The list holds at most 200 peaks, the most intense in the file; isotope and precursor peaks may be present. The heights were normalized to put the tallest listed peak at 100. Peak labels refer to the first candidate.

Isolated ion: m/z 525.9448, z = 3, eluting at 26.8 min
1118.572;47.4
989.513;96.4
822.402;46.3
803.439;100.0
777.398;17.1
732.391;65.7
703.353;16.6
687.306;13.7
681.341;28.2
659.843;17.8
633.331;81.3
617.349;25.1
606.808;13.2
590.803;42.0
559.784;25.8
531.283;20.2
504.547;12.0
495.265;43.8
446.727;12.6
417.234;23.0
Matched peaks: 633.331 y6, 732.391 y7, 803.439 y8, 989.513 y9, 495.265 y9 2+, 1118.572 y10, 559.784 y10 2+, 659.843 y12 2+, 703.353 y13 2+
Ranking:
  AVSSLEWAVSEGKGR - 99%
PTMs: none
Elemental formula: C68H110N20O23
Cleavages seen: 7 of 14
Neutral mass: 1574.813 Da
Order taken from the database: A1-V2, S4-L5, S10-R15

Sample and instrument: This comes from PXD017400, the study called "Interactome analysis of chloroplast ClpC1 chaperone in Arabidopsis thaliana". The sample comes from Arabidopsis thaliana. Digested with trypsin. The mass spectrometer was Q Exactive.